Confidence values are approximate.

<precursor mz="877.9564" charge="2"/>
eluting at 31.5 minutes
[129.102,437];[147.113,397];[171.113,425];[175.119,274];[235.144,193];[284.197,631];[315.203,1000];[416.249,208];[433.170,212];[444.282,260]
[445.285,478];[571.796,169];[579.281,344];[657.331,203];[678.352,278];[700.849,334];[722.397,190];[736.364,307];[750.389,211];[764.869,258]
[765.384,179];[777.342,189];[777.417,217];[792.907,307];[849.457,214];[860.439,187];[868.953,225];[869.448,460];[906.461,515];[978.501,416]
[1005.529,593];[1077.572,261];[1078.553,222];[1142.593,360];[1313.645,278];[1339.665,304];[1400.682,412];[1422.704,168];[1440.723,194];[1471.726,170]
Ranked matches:
- GLLASGNHVEVVM(diox)TPAK (prob. 90%)
Molecular formula: C75H127N21O25S | Measured neutral mass: 1753.898 Da | Order taken from the database: G1-L2, G6-N7, P15-A16
Peak labels:
  129.102 y1-H2O
  147.113 y1
  171.113 b2
  284.197 b3
  315.203 y3
  416.249 y4
  571.796 y10 2+
  579.281 y5
  657.331 y12 2+
  678.352 y6
  700.849 y13 2+
  722.397 a8
  736.364 y14 2+
  750.389 b8
  777.417 y7
  792.907 y15 2+
  849.457 b9
  868.953 precursor-H2O 2+
  869.448 precursor-NH3 2+
  906.461 y8
  978.501 b10
  1005.529 y9
  1077.572 b11
  1142.593 y10
  1313.645 y12
  1339.665 b13
  1400.682 y13
  1422.704 b14-H2O
  1440.723 b14
  1471.726 y14

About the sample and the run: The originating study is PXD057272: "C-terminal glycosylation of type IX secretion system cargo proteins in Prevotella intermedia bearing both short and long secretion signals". This sample is of Prevotella intermedia ATCC 25611 = DSM 20706 origin. Conditions of this sample: strain: ATCC 25611; medium: brain-heart infusion and tryptic soy broth with hemin, vitamin K and cysteine; time: 24 h growth. The sample was digested using trypsin. The mass spectrometer was Orbitrap Fusion Lumos.